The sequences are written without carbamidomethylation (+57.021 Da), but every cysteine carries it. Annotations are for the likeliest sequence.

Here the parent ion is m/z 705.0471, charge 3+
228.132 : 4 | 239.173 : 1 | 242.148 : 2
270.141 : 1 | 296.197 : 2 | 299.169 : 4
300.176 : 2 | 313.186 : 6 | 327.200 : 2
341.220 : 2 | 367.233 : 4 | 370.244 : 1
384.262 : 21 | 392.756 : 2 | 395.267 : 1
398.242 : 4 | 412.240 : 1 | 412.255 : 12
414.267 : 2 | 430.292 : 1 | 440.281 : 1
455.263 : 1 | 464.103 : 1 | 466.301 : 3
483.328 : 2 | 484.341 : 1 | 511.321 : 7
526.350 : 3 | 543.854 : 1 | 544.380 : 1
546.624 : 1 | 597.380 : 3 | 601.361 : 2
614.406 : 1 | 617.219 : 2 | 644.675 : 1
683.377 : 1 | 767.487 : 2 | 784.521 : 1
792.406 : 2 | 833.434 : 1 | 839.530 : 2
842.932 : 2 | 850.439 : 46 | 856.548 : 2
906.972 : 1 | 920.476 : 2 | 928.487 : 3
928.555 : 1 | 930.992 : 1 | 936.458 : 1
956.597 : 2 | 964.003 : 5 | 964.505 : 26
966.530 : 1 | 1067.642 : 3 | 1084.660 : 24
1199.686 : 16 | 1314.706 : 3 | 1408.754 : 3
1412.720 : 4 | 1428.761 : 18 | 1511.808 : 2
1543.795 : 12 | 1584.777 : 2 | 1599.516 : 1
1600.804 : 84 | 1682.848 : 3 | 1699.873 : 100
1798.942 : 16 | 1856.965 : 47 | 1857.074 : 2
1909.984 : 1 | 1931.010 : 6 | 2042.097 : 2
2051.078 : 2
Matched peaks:
430.292 y3 +VRR
614.406 y5 +AI
784.521 y7 +GI
392.756 y7^2
956.597 y9 +TA
1084.660 y10 +Q
1199.686 y11 +D
1314.706 y12 +D
1428.761 y13 +N
1543.795 y14 +D
1600.804 y15 +G
2042.097 y20
313.186 b4
412.255 b5 +V
526.350 y4-17
597.380 y5-17
767.487 y7-17
1067.642 y10-17
792.406 y15-17^2
842.932 y16-17^2
920.476 y18-18^2
384.262 a5
228.132 internal AGV
242.148 internal LAG
341.220 internal LAGV
Rank 1: ALAGVTGDNDDQTAGIAIVRR (strong, 90%)
Modifications: none
Molecular formula: C87H149N29O32
Precursor mass error: +12.8 ppm
Matched intensity: 41%
Cleavages seen: 13 of 20
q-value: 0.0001
Protein: Chaperonin GroEL (groL, A0A290MVD2)
Protein's organism: Caulobacter vibrioides
Stretches of unproven order: L2-G4, T13-A14, G15-I16, A17-I18, V19-R21

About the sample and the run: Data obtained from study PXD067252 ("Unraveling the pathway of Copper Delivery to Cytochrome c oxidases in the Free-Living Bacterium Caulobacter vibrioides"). Species: Caulobacter vibrioides NA1000. Digested with trypsin. Spectrometer: timsTOF Pro.